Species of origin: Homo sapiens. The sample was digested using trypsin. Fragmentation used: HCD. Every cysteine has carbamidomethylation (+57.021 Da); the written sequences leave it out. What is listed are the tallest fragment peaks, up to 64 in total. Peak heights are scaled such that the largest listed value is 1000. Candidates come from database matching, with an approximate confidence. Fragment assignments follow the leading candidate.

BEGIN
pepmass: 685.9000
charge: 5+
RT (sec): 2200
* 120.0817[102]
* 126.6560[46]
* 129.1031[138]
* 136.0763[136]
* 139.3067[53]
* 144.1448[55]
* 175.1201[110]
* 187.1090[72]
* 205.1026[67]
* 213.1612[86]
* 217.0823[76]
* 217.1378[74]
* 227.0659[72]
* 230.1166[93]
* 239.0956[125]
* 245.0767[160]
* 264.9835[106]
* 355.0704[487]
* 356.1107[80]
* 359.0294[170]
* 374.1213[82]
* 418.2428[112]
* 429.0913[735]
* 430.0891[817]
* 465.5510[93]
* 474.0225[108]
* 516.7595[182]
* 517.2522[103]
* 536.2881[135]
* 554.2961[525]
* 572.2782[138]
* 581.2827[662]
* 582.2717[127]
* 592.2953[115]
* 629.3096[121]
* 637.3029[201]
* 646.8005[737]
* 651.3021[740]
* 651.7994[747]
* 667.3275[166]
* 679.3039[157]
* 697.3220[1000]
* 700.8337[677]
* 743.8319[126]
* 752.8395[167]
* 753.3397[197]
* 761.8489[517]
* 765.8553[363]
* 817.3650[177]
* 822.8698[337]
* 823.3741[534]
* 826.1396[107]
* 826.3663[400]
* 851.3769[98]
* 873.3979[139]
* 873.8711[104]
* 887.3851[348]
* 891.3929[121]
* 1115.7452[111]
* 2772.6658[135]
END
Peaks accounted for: y1 +R at 175.12; y3 +KD at 418.24; y8++ at 516.76; y9++ +E at 581.28; y10++ +M at 646.80; y11++ +T at 697.32; y12++ +E at 761.85; y13++ +E at 826.37; b11++ at 651.30; b12++ +V at 700.83; b14++ +ED at 822.87; b15++ +E at 887.39; y9-H2O++ at 572.28; y12-H2O++ at 752.84; y12-NH3++ at 753.34; y13-H2O++ at 817.37; int(IV) at 213.16; int(ED-CO) at 217.08; int(ED-H2O) at 227.07; int(ED) at 245.08; int(EDE-H2O) at 356.11; int(EDE) at 374.12; imm(Y) at 136.08; b11++ isotope at 651.80; b14++ isotope at 823.37
Peptide call: WTHDKYQGDGIVEDEEETMENNEEKKDR with an M+1 precursor
Assignment confidence: 0.55
Alternative assignments: WTHDKYQ[Deamidated]GDGIVEDEEETMENNEEKKDR (0.35)
Observed mass: 3424.464 Da (M+1 peak)